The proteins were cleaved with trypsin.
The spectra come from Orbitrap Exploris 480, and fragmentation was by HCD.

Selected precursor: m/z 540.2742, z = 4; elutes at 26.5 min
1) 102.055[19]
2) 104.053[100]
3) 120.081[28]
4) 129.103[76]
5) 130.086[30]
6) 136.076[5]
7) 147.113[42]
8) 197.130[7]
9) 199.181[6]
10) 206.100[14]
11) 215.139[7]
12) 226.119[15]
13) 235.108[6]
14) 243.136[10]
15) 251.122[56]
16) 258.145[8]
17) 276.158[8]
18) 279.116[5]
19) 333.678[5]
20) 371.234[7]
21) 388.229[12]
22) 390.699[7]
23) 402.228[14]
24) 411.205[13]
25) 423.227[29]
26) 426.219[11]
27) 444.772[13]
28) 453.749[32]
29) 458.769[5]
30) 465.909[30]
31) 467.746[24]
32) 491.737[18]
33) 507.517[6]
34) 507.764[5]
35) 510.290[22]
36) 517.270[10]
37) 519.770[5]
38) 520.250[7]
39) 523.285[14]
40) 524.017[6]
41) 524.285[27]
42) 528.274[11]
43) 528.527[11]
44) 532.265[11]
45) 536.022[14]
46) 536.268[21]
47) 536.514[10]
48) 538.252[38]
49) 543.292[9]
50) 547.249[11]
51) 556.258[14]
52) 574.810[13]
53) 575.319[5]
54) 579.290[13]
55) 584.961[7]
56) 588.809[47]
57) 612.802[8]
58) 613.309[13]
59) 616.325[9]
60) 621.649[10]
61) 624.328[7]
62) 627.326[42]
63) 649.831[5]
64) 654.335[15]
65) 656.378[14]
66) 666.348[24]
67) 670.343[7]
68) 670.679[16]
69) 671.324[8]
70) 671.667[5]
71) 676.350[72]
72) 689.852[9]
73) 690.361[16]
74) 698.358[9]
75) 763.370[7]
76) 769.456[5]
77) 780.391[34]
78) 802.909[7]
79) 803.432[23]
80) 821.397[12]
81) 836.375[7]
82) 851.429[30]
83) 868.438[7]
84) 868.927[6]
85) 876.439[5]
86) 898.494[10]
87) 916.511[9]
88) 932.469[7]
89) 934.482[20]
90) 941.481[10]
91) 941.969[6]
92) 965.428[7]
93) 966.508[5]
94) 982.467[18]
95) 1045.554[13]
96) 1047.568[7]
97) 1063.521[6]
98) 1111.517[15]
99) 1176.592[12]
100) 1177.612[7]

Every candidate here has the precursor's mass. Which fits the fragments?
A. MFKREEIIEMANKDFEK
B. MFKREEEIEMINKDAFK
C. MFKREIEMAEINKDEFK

Choice A (MFKREEIIEMANKDFEK).

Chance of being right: 99%
Peak annotations: 147.113 -> y1, 276.158 -> y2, 423.227 -> y3, 538.252 -> y4, 666.348 -> y5, 333.678 -> y5++, 780.391 -> y6, 390.699 -> y6++, 851.429 -> y7, 426.219 -> y7++, 982.467 -> y8, 491.737 -> y8++, 1111.517 -> y9, 556.258 -> y9++, 612.802 -> y10++, 876.439 -> y14++, 627.326 -> y15+++, 676.350 -> y16+++, 507.517 -> y16++++, 279.116 -> b2, 821.397 -> b6, 411.205 -> b6++, 934.482 -> b7, 467.746 -> b7++, 1047.568 -> b8, 524.285 -> b8++, 588.809 -> b9++, 654.335 -> b10++, 689.852 -> b11++, 868.438 -> b14++, 579.290 -> b14+++, 941.969 -> b15++, 671.324 -> b16+++, 129.103 -> y1-H2O, 130.086 -> y1-NH3, 258.145 -> y2-H2O, 763.370 -> y6-NH3, 547.249 -> y9-H2O++, 251.122 -> a2, 536.022 -> p-NH3++++, 215.139 -> int. EI-CO, 243.136 -> int. EI, 543.292 -> int. KREE, 102.055 -> imm E, 104.053 -> imm M, 120.081 -> imm F, 507.764 -> y16++++ iso1